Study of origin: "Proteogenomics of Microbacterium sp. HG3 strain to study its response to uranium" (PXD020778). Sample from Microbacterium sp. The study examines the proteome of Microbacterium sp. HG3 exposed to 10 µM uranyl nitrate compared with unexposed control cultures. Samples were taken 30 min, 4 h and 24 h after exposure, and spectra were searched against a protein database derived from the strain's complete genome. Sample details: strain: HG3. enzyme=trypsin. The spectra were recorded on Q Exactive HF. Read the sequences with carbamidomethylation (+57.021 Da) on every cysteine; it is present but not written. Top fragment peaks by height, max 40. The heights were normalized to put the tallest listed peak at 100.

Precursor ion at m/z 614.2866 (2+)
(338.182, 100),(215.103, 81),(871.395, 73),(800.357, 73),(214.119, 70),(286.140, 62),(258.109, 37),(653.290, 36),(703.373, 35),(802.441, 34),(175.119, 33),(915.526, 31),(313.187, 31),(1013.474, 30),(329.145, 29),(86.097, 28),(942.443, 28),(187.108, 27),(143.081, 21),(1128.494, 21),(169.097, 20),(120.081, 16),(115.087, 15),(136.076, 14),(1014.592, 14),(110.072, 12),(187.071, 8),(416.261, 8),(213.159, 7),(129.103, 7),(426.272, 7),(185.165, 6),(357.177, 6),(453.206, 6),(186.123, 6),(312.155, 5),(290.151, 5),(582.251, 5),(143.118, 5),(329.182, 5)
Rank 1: VDAAAFAEDYR
Reliability: confident, 99%
Other contenders: -
Chemical formula: C54H78N14O19; Bonds covered: 10 of 10; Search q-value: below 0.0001; Observed mass: 1226.559 Da; Residues the ladder does not order: none
Fragment ions: y(1) at 175.119; y(2) at 338.182; y(3) at 453.206; y(4) at 582.251; y(5) at 653.290; y(6) at 800.357; y(7) at 871.395; y(9) at 1013.474; y(10) at 1128.494; b(2) at 215.103; b(3) at 286.140; b(4) at 357.177; a(2) at 187.108; a(4) at 329.182; internal AA-CO at 115.087; internal AA at 143.081; internal DA at 187.071; internal DAA at 258.109; internal AAF at 290.151; internal DAAA at 329.145; F immonium at 120.081; Y immonium at 136.076
Likely also present: VNVLVATDVAAR/2 at m/z 614.36, with b(2) at 214.119; b(3) at 313.187; y(4) at 416.261; b(4) at 426.272; y(7) at 703.373; y(8) at 802.441; y(9) at 915.526; y(10) at 1014.592